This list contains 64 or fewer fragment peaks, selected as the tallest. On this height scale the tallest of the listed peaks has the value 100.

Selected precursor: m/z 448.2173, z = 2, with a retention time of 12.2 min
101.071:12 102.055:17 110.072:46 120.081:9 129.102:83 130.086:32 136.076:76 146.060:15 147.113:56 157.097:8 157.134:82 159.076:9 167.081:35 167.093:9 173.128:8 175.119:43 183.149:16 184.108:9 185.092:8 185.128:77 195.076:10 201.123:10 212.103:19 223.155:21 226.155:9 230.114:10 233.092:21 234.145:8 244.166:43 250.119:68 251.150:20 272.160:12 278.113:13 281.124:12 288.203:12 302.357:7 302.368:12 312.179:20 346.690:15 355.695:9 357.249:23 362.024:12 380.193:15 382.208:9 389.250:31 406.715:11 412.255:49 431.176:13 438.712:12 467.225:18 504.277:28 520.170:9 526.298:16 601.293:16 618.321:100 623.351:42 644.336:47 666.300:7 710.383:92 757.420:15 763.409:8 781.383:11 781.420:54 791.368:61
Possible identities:
1. NYNDTLR [99%]
Modified residues: none
Molecular formula: C37H58N12O14
Theoretical neutral mass: 894.4195 Da
Cleavages seen: 6 of 6
Precursor neutral mass: 894.420 Da
Fragment matches:
- 175.119: y1+
- 288.203: y2+
- 389.250: y3+
- 504.277: y4+
- 618.321: y5+
- 781.383: y6+
- 278.113: b2+
- 601.293: y5-NH3+
- 250.119: a2+
- 136.076: imm. Y

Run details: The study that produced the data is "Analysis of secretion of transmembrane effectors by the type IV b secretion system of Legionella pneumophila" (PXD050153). Sample origin: Legionella pneumophila. Enzyme: trypsin. Instrument used: Q Exactive. Fragmentation used: HCD.